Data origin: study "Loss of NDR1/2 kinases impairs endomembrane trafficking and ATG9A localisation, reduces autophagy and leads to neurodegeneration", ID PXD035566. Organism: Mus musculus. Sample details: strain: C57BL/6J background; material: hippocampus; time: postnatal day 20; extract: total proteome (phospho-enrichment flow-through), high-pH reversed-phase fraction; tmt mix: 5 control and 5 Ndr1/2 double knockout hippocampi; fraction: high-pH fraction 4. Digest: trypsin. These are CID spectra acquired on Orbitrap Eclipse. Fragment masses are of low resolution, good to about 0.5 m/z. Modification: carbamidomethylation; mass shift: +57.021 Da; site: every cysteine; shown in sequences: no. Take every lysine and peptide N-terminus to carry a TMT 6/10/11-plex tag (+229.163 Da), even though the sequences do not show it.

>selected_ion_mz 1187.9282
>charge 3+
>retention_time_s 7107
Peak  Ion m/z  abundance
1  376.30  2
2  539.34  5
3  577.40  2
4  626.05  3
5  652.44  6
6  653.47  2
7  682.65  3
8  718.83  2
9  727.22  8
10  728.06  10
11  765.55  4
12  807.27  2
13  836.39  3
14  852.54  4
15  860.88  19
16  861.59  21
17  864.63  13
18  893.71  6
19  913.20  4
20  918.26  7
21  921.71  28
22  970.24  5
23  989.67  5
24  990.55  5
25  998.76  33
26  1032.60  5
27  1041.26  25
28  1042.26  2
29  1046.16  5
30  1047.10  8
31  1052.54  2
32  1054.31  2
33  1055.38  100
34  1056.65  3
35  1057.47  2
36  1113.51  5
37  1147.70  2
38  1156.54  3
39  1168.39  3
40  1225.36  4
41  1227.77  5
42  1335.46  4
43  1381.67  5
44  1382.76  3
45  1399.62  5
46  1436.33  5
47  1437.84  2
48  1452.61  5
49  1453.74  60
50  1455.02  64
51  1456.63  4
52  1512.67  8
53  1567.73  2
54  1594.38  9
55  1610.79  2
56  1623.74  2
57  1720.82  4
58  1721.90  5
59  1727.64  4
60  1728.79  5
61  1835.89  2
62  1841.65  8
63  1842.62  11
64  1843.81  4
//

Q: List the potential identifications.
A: LPHCVSEESLACDNPGLPENGYQILYK
Estimated probability: 0.99
Other candidates: nothing close

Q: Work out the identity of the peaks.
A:
ion	m/z
y1	376.30
y2	539.34
y3	652.44
y4	765.55
y5	893.71
y6	1056.65
y7	1113.51
y8	1227.77
y10	1453.74
y13	1720.82
y13²⁺	860.88
y14²⁺	918.26
b3	577.40
b5	836.39
b7	1052.54
b10	1381.67
b11	1452.61
b13	1727.64
b13²⁺	864.63
b14	1841.65
b14²⁺	921.71
b15²⁺	970.24
b16²⁺	998.76
b20²⁺	1225.36
b11²⁺ or y10²⁺	727.22
y16²⁺ or b17²⁺	1055.38
y3 iso1	653.47
y6 iso1	1057.47
b10 iso1	1382.76
y13 iso1	1721.90
b13 iso1	1728.79

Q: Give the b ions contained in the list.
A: b3, b5, b7, b10, b11, b13, b14, b15, b16 and b20.

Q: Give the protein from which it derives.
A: Seizure 6-like protein (Sez6l, Q6P1D5), residues 802 to 828.

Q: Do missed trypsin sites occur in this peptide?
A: Count: 0.

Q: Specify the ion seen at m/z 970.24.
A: m/z: 970.24 | Ion: b15²⁺ | Description: the first 15 residues (LPHCVSEESLACDNP), charge 2+